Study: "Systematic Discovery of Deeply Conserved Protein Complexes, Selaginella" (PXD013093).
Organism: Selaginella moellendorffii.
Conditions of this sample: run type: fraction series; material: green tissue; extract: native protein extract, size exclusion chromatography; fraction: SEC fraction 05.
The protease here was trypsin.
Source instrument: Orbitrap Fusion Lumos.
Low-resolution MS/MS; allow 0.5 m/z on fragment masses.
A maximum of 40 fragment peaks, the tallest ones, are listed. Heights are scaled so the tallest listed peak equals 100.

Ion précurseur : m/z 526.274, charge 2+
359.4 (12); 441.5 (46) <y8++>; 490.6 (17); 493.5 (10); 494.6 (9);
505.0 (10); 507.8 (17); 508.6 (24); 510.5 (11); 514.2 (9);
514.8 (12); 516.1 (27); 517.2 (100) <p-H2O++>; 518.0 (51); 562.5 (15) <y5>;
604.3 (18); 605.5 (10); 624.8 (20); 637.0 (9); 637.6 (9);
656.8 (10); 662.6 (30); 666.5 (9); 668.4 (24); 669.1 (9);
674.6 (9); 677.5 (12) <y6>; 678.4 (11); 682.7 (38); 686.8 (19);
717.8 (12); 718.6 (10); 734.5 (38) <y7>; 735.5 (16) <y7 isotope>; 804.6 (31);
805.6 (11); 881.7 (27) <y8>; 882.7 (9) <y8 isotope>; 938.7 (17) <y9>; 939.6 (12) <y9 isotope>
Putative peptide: LGFGDSTINK
Confidence: near certain
Mods: none
Molecular formula: C46H74N12O16
Monoisotopic mass: 1050.5346 Da
Intensity explained: 37%
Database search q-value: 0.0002
Observed mass: 1050.533 Da